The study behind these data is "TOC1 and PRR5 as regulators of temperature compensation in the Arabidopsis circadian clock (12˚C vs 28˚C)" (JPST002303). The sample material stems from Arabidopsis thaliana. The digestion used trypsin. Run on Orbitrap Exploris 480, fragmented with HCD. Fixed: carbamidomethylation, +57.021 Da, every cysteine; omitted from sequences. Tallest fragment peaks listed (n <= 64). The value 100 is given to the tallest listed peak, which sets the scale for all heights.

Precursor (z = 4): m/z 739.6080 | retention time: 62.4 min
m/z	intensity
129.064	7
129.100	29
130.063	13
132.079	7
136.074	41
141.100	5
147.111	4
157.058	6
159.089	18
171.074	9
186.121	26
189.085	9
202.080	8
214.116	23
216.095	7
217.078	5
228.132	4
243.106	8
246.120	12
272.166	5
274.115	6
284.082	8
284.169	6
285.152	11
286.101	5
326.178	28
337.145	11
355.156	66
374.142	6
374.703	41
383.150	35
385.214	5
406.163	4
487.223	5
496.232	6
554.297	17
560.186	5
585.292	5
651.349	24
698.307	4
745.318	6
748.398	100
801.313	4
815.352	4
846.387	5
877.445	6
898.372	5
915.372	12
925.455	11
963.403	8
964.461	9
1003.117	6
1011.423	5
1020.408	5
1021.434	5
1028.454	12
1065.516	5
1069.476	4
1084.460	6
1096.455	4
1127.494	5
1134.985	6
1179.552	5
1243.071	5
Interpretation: NVAASQDDNIVLMNQYNTSEPPPNAPR
ID confidence: 90%
Lower-ranked matches: none in contention
Modified residues: none
Precursor error: +6.8 ppm
Explained intensity: 55%
Bond coverage: 12 of 26
Precursor neutral mass: 2954.403 Da
Stretches of unproven order: N1-V2, A4-D8, V11-Y16, T18-S19, P23-A25, P26-R27
Explained peaks: imm(Y) (136.074); int(TS-H2O) (171.074); a2 (186.121); int(TS) (189.085); b2 (214.116); int(SQ) (216.095); int(SE) (217.078); int(NI) (228.132); int(NQ) (243.106); y2 (272.166); b3 (285.152); y6²⁺ (326.178); int(MNQ) (374.142); y7²⁺ (374.703); int(NQY) (406.163); int(LMNQ) (487.223); y5 (554.297); y6 (651.349); y7 (748.398); b8 (801.313); y8 (877.445); b9 (915.372); y17²⁺ (964.461); b10-NH3 (1011.423); b10 (1028.454); y10 (1065.516); y11 (1179.552)